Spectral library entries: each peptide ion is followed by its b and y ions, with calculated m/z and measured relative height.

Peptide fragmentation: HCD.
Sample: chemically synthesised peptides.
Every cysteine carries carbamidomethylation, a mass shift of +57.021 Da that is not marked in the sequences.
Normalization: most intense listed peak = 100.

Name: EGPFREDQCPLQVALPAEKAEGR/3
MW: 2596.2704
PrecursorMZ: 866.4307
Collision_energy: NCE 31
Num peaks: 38
175.12 5 y1+
232.14 8 y2+
284.12 1 b3+
361.18 1 y3+
380.70 2 y7++
429.23 29 y8++
432.22 3 y4+
485.77 6 y9++
521.29 2 y10++
560.23 11 b9++
560.32 7 y5+
570.82 1 y11++
587.29 2 b5+
608.76 6 b10++
665.30 13 b11++
689.36 5 y6+
716.34 3 b6+
729.33 26 b12++
739.92 2 y14++
760.39 6 y7+
778.86 16 b13++
814.38 6 b14++
819.94 2 y15++
831.36 8 b7+
857.45 100 y8+
919.45 1 b16++
959.42 11 b8+
970.53 21 y9+
1041.57 41 y10+
1119.45 25 b9+
1140.64 21 y11+
1268.70 10 y12+
1329.59 11 b11+
1457.65 4 b12+
1478.83 1 y14+
1556.72 2 b13+
1627.75 2 b14+
1740.84 2 b15+

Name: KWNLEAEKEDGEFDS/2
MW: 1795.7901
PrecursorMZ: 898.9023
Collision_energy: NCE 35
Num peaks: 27
106.05 17 y1+
221.08 78 y2+
315.18 89 b2+
368.15 44 y3+
429.22 78 b3+
500.27 6 b8++
542.31 61 b4+
564.79 11 b9++
622.30 28 b10++
650.81 11 b11++
671.35 61 b5+
715.33 22 b12++
742.39 50 b6+
788.87 11 b13++
798.28 11 y7+
846.38 44 b14++
871.43 100 b7+
926.37 72 y8+
999.53 33 b8+
1055.42 28 y9+
1126.45 50 y10+
1128.57 22 b9+
1243.60 22 b10+
1255.50 28 y11+
1368.58 11 y12+
1429.66 6 b12+
1482.62 6 y13+

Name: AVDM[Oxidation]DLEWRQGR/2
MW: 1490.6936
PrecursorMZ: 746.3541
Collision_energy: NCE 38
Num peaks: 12
171.11 20 b2+
175.12 34 y1+
232.14 11 y2+
286.14 20 b3+
360.20 17 y3+
416.21 2 y6++
472.76 100 y7++
516.30 3 y4+
530.27 12 y8++
603.79 6 y9++
702.38 9 y5+
944.51 2 y7+

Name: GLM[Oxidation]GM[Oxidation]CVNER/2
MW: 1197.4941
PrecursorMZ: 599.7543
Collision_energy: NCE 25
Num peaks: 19
171.11 9 b2+
175.12 5 y1+
304.16 5 y2+
318.15 11 b3+
375.17 3 b4+
412.67 2 y6++
418.20 18 y3+
514.70 100 y8++
517.27 7 y4+
522.21 5 b5+
571.24 6 y9++
677.30 21 y5+
682.24 2 b6+
781.30 4 b7+
824.34 7 y6+
881.36 52 y7+
895.35 2 b8+
1024.39 1 b9+
1028.40 12 y8+

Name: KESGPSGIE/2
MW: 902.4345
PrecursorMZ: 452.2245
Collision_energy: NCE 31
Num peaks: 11
148.06 100 y1+
258.14 4 b2+
261.14 8 y2+
322.16 2 b7++
345.18 5 b3+
402.20 7 b4+
499.25 13 b5+
502.25 2 y5+
586.28 6 b6+
643.30 96 b7+
756.39 33 b8+

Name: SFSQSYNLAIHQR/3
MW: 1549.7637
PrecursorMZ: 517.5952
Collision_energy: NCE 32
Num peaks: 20
175.12 16 y1+
220.62 8 y3++
235.11 51 b2+
277.16 6 y4++
303.18 29 y2+
312.68 5 y5++
322.14 8 b3+
369.22 6 y6++
426.25 12 y7++
440.24 80 y3+
507.78 18 y8++
551.29 45 y9++
553.32 64 y4+
615.32 8 y10++
624.36 100 y5+
658.84 56 y11++
737.44 36 y6+
851.48 49 y7+
1014.55 25 y8+
1101.58 52 y9+

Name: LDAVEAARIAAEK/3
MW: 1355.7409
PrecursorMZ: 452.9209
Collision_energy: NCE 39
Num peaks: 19
147.11 69 y1+
229.12 100 b2+
276.16 17 y2+
300.16 25 b3+
347.19 16 y3+
379.73 1 y7++
415.25 12 y8++
418.23 11 y4+
479.77 20 y9++
529.30 16 y10++
531.31 5 y5+
541.30 2 b11++
564.82 10 y11++
622.34 7 y12++
687.41 4 y6+
758.45 13 y7+
829.49 35 y8+
958.53 54 y9+
1057.60 8 y10+

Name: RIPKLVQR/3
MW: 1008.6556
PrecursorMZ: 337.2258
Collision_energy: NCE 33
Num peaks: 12
175.12 51 y1+
248.17 2 b4++
270.19 84 b2+
303.18 43 y2+
304.72 13 b5++
370.74 1 y6++
402.25 100 y3+
495.34 48 b4+
515.33 66 y4+
608.42 3 b5+
643.42 8 y5+
740.48 2 y6+

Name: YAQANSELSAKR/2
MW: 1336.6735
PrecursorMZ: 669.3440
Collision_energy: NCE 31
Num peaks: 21
175.12 19 y1+
235.11 29 b2+
303.21 6 y2+
363.17 43 b3+
374.25 9 y3+
434.20 16 b4+
452.75 5 y8++
461.28 24 y4+
488.26 9 y9++
548.25 4 b5+
552.29 61 y10++
574.37 22 y5+
587.81 46 y11++
635.28 1 b6+
703.41 21 y6+
764.32 1 b7+
790.44 45 y7+
904.48 82 y8+
975.52 100 y9+
1103.58 32 y10+
1174.62 5 y11+

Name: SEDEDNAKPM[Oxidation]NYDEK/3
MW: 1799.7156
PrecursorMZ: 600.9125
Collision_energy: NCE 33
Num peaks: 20
147.11 22 y1+
217.08 98 b2+
276.16 43 y2+
332.11 24 b3+
391.18 11 y3+
456.69 17 y7++
461.15 3 b4+
520.74 13 y8++
554.25 6 y4+
556.26 6 y9++
613.28 21 y10++
668.29 10 y5+
670.79 37 y11++
735.31 24 y12++
792.83 100 y13++
815.32 5 y6+
857.35 7 y14++
912.38 94 y7+
1040.47 9 y8+
1111.51 6 y9+

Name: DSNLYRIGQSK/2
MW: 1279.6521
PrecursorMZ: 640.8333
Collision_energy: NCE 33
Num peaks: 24
147.11 40 y1+
203.07 31 b2+
234.14 78 y2+
317.11 63 b3+
344.71 2 y6++
362.20 6 y3+
419.22 36 y4+
426.24 12 y7++
430.19 20 b4+
460.24 2 b8++
482.78 19 y8++
532.31 22 y5+
539.80 41 y9++
583.32 69 y10++
593.26 3 b5+
688.41 40 y6+
749.36 30 b6+
851.47 100 y7+
862.44 13 b7+
919.46 16 b8+
964.56 36 y8+
1047.52 41 b9+
1078.60 18 y9+
1134.55 15 b10+

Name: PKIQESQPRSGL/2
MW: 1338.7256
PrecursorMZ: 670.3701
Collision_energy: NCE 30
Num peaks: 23
132.10 5 y1+
189.12 2 y2+
226.15 94 b2+
339.24 51 b3+
406.22 2 b7++
432.26 3 y4+
467.30 9 b4+
501.25 2 y9++
529.31 51 y5+
532.80 6 b9++
557.80 4 y10++
576.31 13 b10++
596.34 14 b5+
604.82 12 b11++
621.84 57 y11++
657.37 12 y6+
683.37 7 b6+
744.40 42 y7+
811.43 23 b7+
873.44 49 y8+
1001.50 87 y9+
1114.59 100 y10+
1242.68 4 y11+